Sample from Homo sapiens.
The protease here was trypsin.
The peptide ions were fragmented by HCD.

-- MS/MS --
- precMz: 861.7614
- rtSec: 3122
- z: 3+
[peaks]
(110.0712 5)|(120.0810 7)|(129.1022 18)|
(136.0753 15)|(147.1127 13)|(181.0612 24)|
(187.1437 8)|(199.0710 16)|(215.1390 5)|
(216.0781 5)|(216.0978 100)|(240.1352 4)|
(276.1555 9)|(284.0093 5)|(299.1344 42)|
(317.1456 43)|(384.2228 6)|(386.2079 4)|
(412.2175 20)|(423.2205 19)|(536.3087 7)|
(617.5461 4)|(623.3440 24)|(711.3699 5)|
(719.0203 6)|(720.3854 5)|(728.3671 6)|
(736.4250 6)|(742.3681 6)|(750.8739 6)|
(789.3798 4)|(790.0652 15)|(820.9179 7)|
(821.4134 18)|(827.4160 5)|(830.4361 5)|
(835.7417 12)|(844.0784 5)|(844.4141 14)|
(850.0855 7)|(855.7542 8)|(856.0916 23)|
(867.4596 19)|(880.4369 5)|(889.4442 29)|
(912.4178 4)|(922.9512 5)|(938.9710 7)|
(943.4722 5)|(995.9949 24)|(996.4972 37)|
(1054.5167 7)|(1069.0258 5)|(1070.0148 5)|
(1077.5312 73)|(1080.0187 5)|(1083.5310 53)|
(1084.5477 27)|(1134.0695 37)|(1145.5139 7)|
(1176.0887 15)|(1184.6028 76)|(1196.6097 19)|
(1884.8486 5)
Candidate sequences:
1. SQTIYNVHSDNKLSEMLSLFEK (prob. 0.99)
Modifications: none
Elemental formula: C113H179N29O38S
Mass error: -2.4 ppm
From protein: F-box/LRR-repeat protein 5 (FBXL5, Q9UKA1)
Position in protein: 73-94
Taxon: Homo sapiens
Annotation:
110.0712: Imm-H
120.0810: Imm-F
129.1022: y1-H2O
136.0753: Imm-Y
147.1127: y1
187.1437: internal TI-CO
199.0710: b2-NH3
215.1390: internal TI
216.0978: b2
276.1555: y2
299.1344: b3-H2O
317.1456: b3
412.2175: b4-H2O
423.2205: y3
536.3087: y4
623.3440: y5
711.3699: y12-NH3^2+
736.4250: y6
742.3681: b13-NH3^2+
750.8739: b13^2+
789.3798: b7-NH3
790.0652: y20^3+
820.9179: y14^2+
855.7542: precursor-H2O^3+
856.0916: precursor-NH3^3+
867.4596: y7
880.4369: y15-H2O^2+
889.4442: y15^2+
938.9710: y16^2+
943.4722: b8
995.9949: y17^2+
996.4972: y8
1069.0258: y18-NH3^2+
1077.5312: y18^2+
1083.5310: y9
1134.0695: y19^2+
1145.5139: b10
1176.0887: y20-NH3^2+
1184.6028: y20^2+
1196.6097: y10